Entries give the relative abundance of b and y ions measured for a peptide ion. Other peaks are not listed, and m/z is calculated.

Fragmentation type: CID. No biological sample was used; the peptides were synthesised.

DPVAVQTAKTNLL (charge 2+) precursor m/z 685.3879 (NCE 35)
213.087	1	b2
245.186	2	y2
312.155	5	b3
330.208	1	y6++
359.229	1	y3
383.193	10	b4
455.753	1	b9++
460.277	4	y4
482.261	16	b5
494.295	1	y9++
506.277	1	b10++
563.299	13	b11++
579.348	1	y11++
588.372	10	y5
619.841	100	b12++
627.874	5	y12++
659.409	6	y6
711.367	9	b7
760.456	9	y7
782.404	16	b8
888.515	12	y8
910.499	9	b9
987.583	8	y9
1011.547	4	b10
1058.620	6	y10
1125.590	10	b11
1157.689	1	y11
1238.674	1	b12
1254.742	1	y12

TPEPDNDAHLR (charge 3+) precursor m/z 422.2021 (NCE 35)
175.119	6	y1
199.108	15	b2
213.135	12	y3++
248.653	35	y4++
288.203	11	y2
306.167	6	y5++
328.150	16	b3
363.188	56	y6++
425.203	2	b4
425.262	2	y3
469.228	100	y8++
489.202	5	b9++
496.299	5	y4
533.749	22	y9++
540.230	15	b5
545.744	1	b10++
582.276	27	y10++
611.326	1	y5
654.273	2	b6
725.369	3	y6
769.300	20	b7
840.337	1	b8
840.396	1	y7
937.449	2	y8
1066.491	1	y9

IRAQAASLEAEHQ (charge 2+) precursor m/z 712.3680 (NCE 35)
270.192	1	b2
284.135	7	y2
306.185	1	b6++
341.230	1	b3
406.243	1	b8++
407.190	1	y7++
413.178	2	y3
469.288	2	b4
470.764	1	b9++
478.228	1	y9++
484.215	6	y4
506.283	2	b10++
540.325	2	b5
542.257	1	y10++
570.804	2	b11++
577.775	1	y11++
611.362	6	b6
613.258	4	y5
639.333	100	b12++
655.826	1	y12++
698.394	3	b7
726.342	1	y6
811.478	8	b8
813.374	3	y7
884.411	2	y8
940.521	24	b9
955.448	2	y9
1011.558	14	b10
1083.506	1	y10
1140.601	60	b11
1154.544	3	y11
1277.660	1	b12

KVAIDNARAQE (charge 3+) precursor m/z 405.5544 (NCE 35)
148.060	17	y1
150.108	1	b3++
206.650	1	b4++
228.171	1	b2
252.132	1	y4++
264.163	4	b5++
276.119	2	y2
287.651	1	y5++
299.208	2	b3
321.184	7	b6++
344.672	7	y6++
347.156	10	y3
356.703	28	b7++
412.292	5	b4
434.754	22	b8++
458.728	1	y8++
470.272	16	b9++
494.246	1	y9++
503.257	15	y4
527.319	10	b5
534.301	100	b10++
543.781	2	y10++
574.294	4	y5
641.362	9	b6
688.337	1	y6
712.399	1	b7
803.364	1	y7
916.448	1	y8
939.537	1	b9

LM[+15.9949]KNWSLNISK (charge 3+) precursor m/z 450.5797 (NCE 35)
147.113	3	y1
174.118	1	y3++
195.114	1	b3++
231.140	1	y4++
234.145	12	y2
252.136	1	b4++
261.127	12	b2
287.682	4	y5++
331.198	28	y6++
345.176	19	b5++
347.229	14	y3
388.692	15	b6++
389.222	7	b3
424.237	8	y7++
445.234	20	b7++
461.272	41	y4
481.259	2	y8++
502.255	8	b8++
503.265	7	b4
545.306	78	y9++
558.797	4	b9++
574.356	73	y5
602.313	21	b10++
618.824	100	y10++
661.388	31	y6
689.344	4	b5
776.376	4	b6
847.467	2	y7
889.460	1	b7
961.510	4	y8
1003.503	1	b8
1089.605	1	y9